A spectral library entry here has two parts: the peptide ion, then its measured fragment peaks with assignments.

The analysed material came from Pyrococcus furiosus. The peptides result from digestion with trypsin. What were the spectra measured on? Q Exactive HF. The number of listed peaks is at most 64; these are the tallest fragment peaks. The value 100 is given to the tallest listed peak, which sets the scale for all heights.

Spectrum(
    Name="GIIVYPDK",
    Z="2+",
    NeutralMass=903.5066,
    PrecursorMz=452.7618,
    ions=[
    (110.072, 9),
    (114.042, 4),
    (120.081, 23),
    (126.091, 6),
    (129.102, 13, "y1-H2O"),
    (130.087, 12, "y1-NH3"),
    (136.076, 24, "immonium Y"),
    (143.118, 81, "a2"),
    (147.113, 24, "y1"),
    (171.113, 7, "b2"),
    (173.129, 11),
    (175.120, 17),
    (185.165, 19),
    (206.033, 100),
    (213.130, 16),
    (255.144, 12),
    (262.140, 22, "y2"),
    (272.173, 7),
    (341.178, 7, "y3-H2O"),
    (359.193, 95, "y3"),
    (375.768, 6),
    (391.104, 6),
    (449.739, 5),
    (472.291, 44),
    (522.259, 26, "y4"),
    (571.361, 6),
    (621.324, 7, "y5"),
    (645.960, 5),
    (672.403, 9),
    (734.414, 7, "y6"),
    (743.443, 5)
]
)
ID confidence: firm

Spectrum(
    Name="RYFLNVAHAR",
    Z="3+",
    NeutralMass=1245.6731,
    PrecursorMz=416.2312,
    ions=[
    (110.072, 31, "immonium H"),
    (114.724, 5),
    (120.080, 27, "immonium F"),
    (123.117, 17),
    (129.102, 8),
    (129.523, 5),
    (153.139, 8),
    (175.119, 28, "y1"),
    (192.112, 7, "y3²⁺"),
    (202.107, 31),
    (206.716, 100),
    (209.105, 5),
    (211.434, 7),
    (216.123, 85),
    (284.171, 6),
    (322.187, 6),
    (383.217, 13, "y3"),
    (432.257, 12),
    (454.253, 16, "y4"),
    (467.240, 26, "b3"),
    (547.281, 25),
    (553.325, 11, "y5"),
    (580.322, 7, "b4"),
    (623.274, 6),
    (680.071, 6),
    (694.368, 19, "b5"),
    (717.381, 21),
    (758.682, 6),
    (1114.549, 6)
]
)
ID confidence: firm

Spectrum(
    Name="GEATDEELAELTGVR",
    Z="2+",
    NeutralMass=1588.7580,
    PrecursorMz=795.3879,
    ions=[
    (121.535, 6),
    (125.259, 6),
    (129.103, 10),
    (136.222, 6),
    (141.066, 10),
    (159.075, 7, "a2"),
    (175.119, 15, "y1"),
    (177.328, 6),
    (184.351, 8),
    (187.072, 49, "b2"),
    (195.662, 7),
    (204.791, 7),
    (206.653, 100),
    (213.618, 6),
    (331.209, 8, "y3"),
    (338.404, 8),
    (432.258, 12, "y4"),
    (452.504, 7),
    (487.171, 8),
    (545.339, 8, "y5"),
    (674.387, 14, "y6"),
    (745.418, 30, "y7"),
    (858.501, 29, "y8"),
    (987.551, 13, "y9"),
    (1116.575, 13, "y10"),
    (1117.596, 9),
    (1231.604, 15, "y11")
]
)
ID confidence: firm